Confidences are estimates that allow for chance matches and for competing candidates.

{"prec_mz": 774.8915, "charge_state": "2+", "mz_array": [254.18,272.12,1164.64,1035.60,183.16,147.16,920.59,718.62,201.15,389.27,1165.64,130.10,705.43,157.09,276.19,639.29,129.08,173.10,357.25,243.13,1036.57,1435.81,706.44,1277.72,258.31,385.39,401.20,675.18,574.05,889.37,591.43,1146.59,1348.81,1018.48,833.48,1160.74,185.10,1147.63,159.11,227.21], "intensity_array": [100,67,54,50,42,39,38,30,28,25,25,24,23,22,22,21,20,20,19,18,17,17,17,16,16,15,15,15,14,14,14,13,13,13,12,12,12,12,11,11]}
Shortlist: not identified

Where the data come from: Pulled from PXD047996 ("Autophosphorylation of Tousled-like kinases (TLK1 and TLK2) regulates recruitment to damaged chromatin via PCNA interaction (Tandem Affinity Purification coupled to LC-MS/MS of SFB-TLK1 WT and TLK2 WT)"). The sample material stems from Homo sapiens. The sample: strain: HEK293T; material: cell lysate, soluble fraction; genotype: overexpression of SFB-tagged TLK2 wild type; treatment: bait SFB-TLK2; time: 24 hours after transfection; medium: DMEM with 10% fetal bovine serum; extract: tandem affinity purification (streptavidin, S-protein). The measurements were made on Orbitrap Fusion. Fragments were measured at unit resolution, so match them within 0.5 m/z.